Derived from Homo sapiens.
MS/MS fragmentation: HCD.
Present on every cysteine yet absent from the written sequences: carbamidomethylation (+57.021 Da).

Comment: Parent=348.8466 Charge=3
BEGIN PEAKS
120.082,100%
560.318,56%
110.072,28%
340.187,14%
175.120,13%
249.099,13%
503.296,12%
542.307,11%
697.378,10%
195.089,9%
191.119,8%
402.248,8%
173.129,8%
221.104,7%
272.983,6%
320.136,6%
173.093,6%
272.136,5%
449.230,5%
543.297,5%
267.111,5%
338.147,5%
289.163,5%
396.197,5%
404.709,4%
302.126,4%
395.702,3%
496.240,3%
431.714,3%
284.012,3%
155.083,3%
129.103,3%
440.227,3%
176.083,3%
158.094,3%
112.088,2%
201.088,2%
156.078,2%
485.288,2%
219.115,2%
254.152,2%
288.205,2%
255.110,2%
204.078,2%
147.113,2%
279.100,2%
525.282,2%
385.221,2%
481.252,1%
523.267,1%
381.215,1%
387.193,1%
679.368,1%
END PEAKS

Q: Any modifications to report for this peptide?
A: Nope.

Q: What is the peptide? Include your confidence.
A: FAEHGTLNR
Chance of being right: 0.99

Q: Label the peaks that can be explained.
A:
175.120  y_1
289.163  y_2
402.248  y_3
503.296  y_4
560.318  y_5
697.378  y_6
449.230  y_8²⁺
219.115  b_2
158.094  y_1-NH3
272.136  y_2-NH3
385.221  y_3-NH3
485.288  y_4-H2O
542.307  y_5-H2O
543.297  y_5-NH3
679.368  y_6-H2O
340.187  y_6-H2O²⁺
404.709  y_7-H2O²⁺
440.227  y_8-H2O²⁺
191.119  a_2
173.093  int AE-CO
195.089  int HG
201.088  int AE
249.099  int EH-H2O
267.111  int EH
320.136  int AEH-H2O
338.147  int AEH
110.072  immonium H
112.088  immonium R-NH3
120.082  immonium F

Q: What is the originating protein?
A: Transcription factor E4F1 (E4F1, Q66K89), residues 584 to 592.

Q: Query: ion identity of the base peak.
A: Peak at m/z 120.082, assigned immonium F: the immonium ion of phenylalanine.

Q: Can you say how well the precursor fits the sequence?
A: m/z (calc) = 348.8456; error = +3.0 ppm.

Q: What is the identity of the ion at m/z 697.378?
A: The m/z 697.378 peak is y_6, meaning the last 6 residues (HGTLNR), charge 1+.